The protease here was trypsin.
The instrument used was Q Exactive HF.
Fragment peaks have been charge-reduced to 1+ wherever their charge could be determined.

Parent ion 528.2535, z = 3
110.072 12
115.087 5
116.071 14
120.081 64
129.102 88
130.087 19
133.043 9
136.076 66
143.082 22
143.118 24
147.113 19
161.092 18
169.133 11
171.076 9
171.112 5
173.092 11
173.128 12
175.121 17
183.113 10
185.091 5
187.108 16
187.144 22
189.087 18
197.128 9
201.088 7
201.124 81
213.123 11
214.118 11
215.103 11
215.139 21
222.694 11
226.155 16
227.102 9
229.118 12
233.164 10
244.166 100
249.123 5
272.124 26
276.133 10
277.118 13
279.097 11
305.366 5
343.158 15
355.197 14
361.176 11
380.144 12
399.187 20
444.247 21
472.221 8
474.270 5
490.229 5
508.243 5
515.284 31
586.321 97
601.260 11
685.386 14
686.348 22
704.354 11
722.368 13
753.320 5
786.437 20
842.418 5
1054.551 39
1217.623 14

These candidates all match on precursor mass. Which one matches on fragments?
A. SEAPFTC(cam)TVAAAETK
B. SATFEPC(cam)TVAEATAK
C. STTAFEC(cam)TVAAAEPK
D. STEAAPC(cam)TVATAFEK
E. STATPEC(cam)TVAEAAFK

STTAFEC(cam)TVAAAEPK, labeled C. Matching the b and y ions to the spectrum gives 1 for A, 1 for B, 11 for C, 2 for D and 4 for E.

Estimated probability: 99%
Labelled peaks:
mz,ion
115.087,int(AA-CO)
120.081,imm(F)
129.102,y1-H2O
130.087,y1-NH3
133.043,imm(C(cam))
143.082,int(AA)
143.118,int(VA-CO)
147.113,y1
161.092,a2
171.076,b2-H2O
171.112,int(VA)
173.092,int(TA)
173.128,int(TV-CO)
183.113,int(TV-H2O)
187.108,y3^2+
189.087,b2
201.088,int(AE)
201.124,int(TV)
214.118,int(AAA)
226.155,y2-H2O
227.102,int(EP)
244.166,y2
249.123,int(FE-CO)
272.124,b3-H2O
277.118,int(FE)
343.158,b4-H2O
355.197,y3-H2O
361.176,b4
444.247,y4
490.229,b5-H2O
508.243,b5
515.284,y5
586.321,y6
685.386,y7
786.437,y8